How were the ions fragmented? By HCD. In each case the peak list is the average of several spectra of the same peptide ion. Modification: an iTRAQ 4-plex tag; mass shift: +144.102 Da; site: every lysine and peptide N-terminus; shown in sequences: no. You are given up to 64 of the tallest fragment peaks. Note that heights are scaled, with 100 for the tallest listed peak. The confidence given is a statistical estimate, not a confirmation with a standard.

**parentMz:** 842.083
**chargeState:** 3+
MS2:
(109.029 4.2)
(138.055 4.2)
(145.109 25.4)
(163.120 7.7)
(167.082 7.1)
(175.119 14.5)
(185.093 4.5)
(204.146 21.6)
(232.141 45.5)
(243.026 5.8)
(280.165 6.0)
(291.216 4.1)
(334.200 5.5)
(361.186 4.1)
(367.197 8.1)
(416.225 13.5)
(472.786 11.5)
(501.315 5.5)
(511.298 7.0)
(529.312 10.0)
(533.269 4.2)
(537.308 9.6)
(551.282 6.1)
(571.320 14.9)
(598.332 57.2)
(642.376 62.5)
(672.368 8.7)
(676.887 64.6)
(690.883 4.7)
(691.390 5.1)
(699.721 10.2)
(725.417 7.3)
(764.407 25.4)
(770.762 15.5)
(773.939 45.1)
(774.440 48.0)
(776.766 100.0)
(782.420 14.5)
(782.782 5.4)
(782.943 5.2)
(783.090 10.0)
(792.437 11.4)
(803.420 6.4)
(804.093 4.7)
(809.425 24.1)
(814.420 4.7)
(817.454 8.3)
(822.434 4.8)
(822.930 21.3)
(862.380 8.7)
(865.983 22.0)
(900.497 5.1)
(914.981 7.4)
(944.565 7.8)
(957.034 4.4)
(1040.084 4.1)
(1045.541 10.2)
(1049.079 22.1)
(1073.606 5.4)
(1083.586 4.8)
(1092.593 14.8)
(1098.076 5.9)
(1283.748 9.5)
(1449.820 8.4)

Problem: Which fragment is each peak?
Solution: 175.119 (y1 +R) | 361.186 (y3 +GE) | 571.320 (y5 +PL) | 672.368 (y6 +T) | 944.565 (y7 +K) | 472.786 (y7^2+) | 1073.606 (y8 +E) | 537.308 (y8^2+) | 1283.748 (y10 +PI) | 642.376 (y10^2+) | 822.930 (y13^2+ +PPS(ph)) | 232.141 (b1 +S) | 416.225 (b3 +PS) | 529.312 (b4 +L) | 676.887 (y11-H3PO4^2+) | 1449.820 (y12-H3PO4) | 725.417 (y12-H3PO4^2+) | 773.939 (y13-H3PO4^2+) | 814.420 (y13-NH3^2+) | 817.454 (y14-H3PO4^2+) | 865.983 (y15-H3PO4^2+) | 1098.076 (y19-H3PO4^2+) | 511.298 (b4-H2O) | 598.332 (b5-H3PO4) | 782.420 (b7-H3PO4) | 862.380 (b7-H2O) | 204.146 (a1) | 501.315 (a4) | 809.425 (prec-H3PO4^3+) | 167.082 (int(PS-H2O)) | 185.093 (int(PS)) | 145.109 (intact tag) | 774.440 (y13-H3PO4^2+ iso1)

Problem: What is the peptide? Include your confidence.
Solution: SPSLS(ph)PSPPS(ph)PIEKTPLGER
Certainty: confident, 99%
Alternatives: none in contention

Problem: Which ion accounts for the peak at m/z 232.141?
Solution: m/z 232.141 = b1; the first residue (S), charge 1+.

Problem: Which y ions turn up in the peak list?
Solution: y1, y3, y5, y6, y7, y8, y10 and y13.

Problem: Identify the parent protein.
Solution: Microtubule-associated protein 1B (Map1b, P14873), residues 1251 to 1270.